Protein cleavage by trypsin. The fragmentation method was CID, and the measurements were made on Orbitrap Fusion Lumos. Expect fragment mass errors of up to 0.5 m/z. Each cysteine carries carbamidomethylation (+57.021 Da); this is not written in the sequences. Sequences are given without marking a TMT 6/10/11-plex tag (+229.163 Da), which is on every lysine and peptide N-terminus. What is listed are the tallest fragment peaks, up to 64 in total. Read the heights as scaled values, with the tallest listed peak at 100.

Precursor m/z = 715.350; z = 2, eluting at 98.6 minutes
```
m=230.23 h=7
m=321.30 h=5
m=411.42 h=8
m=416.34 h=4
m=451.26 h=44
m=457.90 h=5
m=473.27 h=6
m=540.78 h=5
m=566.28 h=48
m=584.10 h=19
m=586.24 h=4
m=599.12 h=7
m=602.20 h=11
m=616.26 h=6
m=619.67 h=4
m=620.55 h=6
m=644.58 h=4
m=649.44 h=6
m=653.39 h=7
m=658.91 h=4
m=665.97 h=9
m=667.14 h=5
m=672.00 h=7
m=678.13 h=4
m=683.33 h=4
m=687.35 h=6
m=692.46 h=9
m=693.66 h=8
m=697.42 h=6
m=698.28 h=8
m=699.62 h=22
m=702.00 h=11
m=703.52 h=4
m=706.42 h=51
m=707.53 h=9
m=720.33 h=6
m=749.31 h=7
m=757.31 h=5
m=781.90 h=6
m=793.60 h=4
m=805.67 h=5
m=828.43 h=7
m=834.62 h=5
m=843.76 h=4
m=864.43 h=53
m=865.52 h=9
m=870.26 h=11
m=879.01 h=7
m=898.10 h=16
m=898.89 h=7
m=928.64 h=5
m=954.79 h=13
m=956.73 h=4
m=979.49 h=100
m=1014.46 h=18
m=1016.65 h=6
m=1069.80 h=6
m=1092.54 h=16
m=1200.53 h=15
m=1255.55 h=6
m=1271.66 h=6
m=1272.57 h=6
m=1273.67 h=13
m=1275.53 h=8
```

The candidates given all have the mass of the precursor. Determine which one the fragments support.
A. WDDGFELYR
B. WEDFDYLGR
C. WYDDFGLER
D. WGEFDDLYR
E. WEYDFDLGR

D.

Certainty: very high, 99%
Labelled peaks: 416.34 = b1; 451.26 = y3; 473.27 = b2; 566.28 = y4; 602.20 = b3; 706.42 = precursor-H2O 2+; 749.31 = b4; 828.43 = y6; 864.43 = b5; 865.52 = b5 isotope; 979.49 = b6; 1014.46 = y8; 1092.54 = b7; 1255.55 = b8